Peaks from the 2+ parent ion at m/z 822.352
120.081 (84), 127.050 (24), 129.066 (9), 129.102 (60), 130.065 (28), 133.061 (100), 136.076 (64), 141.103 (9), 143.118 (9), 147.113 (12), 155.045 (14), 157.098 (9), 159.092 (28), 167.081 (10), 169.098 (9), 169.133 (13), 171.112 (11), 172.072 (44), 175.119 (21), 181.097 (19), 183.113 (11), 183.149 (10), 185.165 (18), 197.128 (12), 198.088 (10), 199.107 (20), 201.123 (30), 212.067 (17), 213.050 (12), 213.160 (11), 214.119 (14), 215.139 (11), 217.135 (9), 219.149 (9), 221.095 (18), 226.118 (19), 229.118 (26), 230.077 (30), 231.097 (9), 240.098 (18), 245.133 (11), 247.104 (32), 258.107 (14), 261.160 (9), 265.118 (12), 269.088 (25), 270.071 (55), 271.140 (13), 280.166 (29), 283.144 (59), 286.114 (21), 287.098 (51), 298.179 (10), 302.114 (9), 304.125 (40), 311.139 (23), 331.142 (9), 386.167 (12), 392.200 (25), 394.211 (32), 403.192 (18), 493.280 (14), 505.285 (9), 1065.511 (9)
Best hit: FYTEDGNWDLVGNN (confidence 90%)
Calculated mass: 1642.6900 Da
Explained intensity: 40%
Bonds covered: 5 of 13
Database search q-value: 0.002
Specificity: one end was not made by the enzyme
Residues the ladder does not order: F1-Y2, T3-L10
Fragment ions: 120.081 = immonium F, 133.061 = y(1), 136.076 = immonium Y, 159.092 = immonium W, 230.077 = y(2)-NH3, 247.104 = y(2), 271.140 = int(VGN), 283.144 = a(2), 286.114 = y(3)-H2O, 287.098 = y(3)-NH3, 304.125 = y(3), 311.139 = b(2), 386.167 = y(4)-NH3, 403.192 = y(4)

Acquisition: Sample species: Mus musculus. Recorded for this sample: material: kidney mitochondrial membranes; genotype: wild type; health: healthy; time: age 4-5 weeks. Digestion was done with trypsin. Precursors were fragmented using HCD; instrument: Q Exactive HF.